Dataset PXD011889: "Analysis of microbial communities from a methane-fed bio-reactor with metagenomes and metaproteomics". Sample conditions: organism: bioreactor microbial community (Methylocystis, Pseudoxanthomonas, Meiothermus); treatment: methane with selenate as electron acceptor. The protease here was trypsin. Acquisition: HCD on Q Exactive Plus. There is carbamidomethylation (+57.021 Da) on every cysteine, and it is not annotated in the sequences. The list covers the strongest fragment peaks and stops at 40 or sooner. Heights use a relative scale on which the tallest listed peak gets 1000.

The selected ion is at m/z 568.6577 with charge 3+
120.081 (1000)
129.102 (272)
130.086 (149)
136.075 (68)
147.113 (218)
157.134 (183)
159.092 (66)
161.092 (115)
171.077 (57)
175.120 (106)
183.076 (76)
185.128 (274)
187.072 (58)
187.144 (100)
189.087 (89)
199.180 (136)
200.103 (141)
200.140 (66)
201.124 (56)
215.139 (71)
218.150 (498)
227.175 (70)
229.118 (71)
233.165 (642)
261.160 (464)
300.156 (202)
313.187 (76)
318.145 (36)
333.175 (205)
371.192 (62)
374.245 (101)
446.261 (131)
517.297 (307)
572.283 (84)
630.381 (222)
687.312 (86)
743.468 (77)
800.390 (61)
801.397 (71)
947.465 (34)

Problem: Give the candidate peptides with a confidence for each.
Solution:
1. IFLAQADTTLIALDAK: 0.99

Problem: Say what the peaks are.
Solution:
- 147.11: y1
- 218.15: y2
- 333.18: y3
- 446.26: y4
- 517.30: y5
- 630.38: y6
- 743.47: y7
- 261.16: b2
- 374.25: b3
- 129.10: y1-H2O
- 130.09: y1-NH3
- 200.14: y2-H2O
- 201.12: y2-NH3
- 233.17: a2
- 157.13: int. LA-CO
- 185.13: int. LA
- 187.07: int. AD
- 187.14: int. TL-CO
- 199.18: int. LI-CO
- 200.10: int. AQ
- 215.14: int. TL
- 227.18: int. LI
- 229.12: int. LD
- 300.16: int. ALD
- 313.19: int. LAQ
- 371.19: int. ALDA
- 120.08: imm(F)

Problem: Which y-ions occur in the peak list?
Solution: y1, y2, y3, y4, y5, y6 and y7.

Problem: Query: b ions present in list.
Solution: b2 and b3.

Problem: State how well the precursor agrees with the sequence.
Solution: Using the theoretical m/z of 568.6575, one obtains an error of +0.4 ppm.

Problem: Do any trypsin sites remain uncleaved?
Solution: None were missed.